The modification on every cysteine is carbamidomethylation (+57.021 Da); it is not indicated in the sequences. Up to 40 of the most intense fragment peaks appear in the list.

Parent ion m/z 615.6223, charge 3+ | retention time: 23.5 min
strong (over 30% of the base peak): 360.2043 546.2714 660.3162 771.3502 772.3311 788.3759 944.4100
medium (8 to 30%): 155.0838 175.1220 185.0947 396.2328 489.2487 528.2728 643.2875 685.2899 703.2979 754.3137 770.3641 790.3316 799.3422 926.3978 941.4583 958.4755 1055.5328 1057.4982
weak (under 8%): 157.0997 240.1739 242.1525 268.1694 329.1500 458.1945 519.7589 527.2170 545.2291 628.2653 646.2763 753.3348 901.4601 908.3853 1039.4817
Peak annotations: 155.0838: int(PG) | 157.0997: a2 | 175.1220: y1 | 185.0947: b2 | 242.1525: int(LQ) | 268.1694: int(PGL) | 329.1500: b4 | 360.2043: y3 | 396.2328: int(PGLQ) | 458.1945: int(PSGSE) | 489.2487: y4 | 519.7589: y10-NH3^2 | 527.2170: b6-H2O | 528.2728: y10^2 | 545.2291: b6 | 546.2714: y5 | 628.2653: b7-H2O | 643.2875: y6-NH3 | 646.2763: b7 | 660.3162: y6 | 685.2899: b8-H2O | 703.2979: b8 | 770.3641: y7-H2O | 771.3502: y7-NH3 | 788.3759: y7 | 790.3316: b9 | 901.4601: y8 | 926.3978: b11-H2O | 941.4583: y9-NH3 | 944.4100: b11 | 958.4755: y9 | 1039.4817: b12-H2O | 1055.5328: y10 | 1057.4982: b12
Top hit: SPSGSETGSPGLQNGEGQR (prob. 0.98)
Modified residues: none
Molecular formula: C72H117N25O32
Order not fixed by the main ion series: S1-P2, S3-G4, S5-E6, G17-Q18

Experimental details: Species sampled: Homo sapiens. Ions fragmented via HCD.